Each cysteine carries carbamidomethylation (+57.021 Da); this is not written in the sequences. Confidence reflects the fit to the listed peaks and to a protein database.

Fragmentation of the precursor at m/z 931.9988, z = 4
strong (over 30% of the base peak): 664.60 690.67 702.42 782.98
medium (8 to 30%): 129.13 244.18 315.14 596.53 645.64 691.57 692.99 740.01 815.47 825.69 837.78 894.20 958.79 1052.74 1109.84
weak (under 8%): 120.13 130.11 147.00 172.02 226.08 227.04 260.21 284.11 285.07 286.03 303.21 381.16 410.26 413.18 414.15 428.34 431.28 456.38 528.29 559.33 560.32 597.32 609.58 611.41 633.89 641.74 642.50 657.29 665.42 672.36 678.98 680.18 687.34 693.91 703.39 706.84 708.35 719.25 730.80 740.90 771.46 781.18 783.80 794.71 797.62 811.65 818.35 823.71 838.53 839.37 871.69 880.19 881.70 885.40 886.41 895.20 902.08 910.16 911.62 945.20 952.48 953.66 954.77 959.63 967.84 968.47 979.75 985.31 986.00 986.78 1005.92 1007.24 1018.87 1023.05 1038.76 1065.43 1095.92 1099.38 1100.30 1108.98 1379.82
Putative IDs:
- GNMKPGAALAFAHGLNVHFGLIEPPADIDVIMIAPK, secure
Chemical formula: C171H270N44O45S2
Cleavages seen: 20 of 35
Protein match: Ketol-acid reductoisomerase (ilvC, A0ABU5LRT0)
Residues: 96-131
Measured neutral mass: 3723.966 Da
Residues the ladder does not order: G1-N2, G6-V17, P25-I28
Fragment annotation: y1 147.00 | y2 244.18 | y3 315.14 | y4 428.34 | y5 559.33 | y6 672.36 | y7 771.46 | y8 886.41 | y13 1379.82 | y13++ 690.67 | y19+++ 692.99 | b2 172.02 | b3 303.21 | b4 431.28 | b5 528.29 | b17++ 825.69 | b18++ 894.20 | b18+++ 596.53 | b19+++ 645.64 | b20+++ 664.60 | b21++ 1052.74 | b21+++ 702.42 | b22+++ 740.01 | b23+++ 782.98 | b24+++ 815.47 | y1-H2O 129.13 | b4-H2O 413.18 | b4-NH3 414.15 | F immonium 120.13

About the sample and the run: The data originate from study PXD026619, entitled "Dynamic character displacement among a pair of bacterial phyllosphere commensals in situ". Species listed for the study: Rhizobium sp. Leaf68 and Sphingomonas sp. Leaf257. Cell pellets lysed in urea with sonication, reduced, alkylated, trypsin digested, C18 desalted; analysed by nanoUPLC on Orbitrap Fusion Tribrid, 3% ACN/0.1% FA resolubilization. The sample was digested using trypsin. Acquisition details: instrument Orbitrap Fusion, fragmentation HCD. Expect fragment mass errors of up to 0.5 m/z.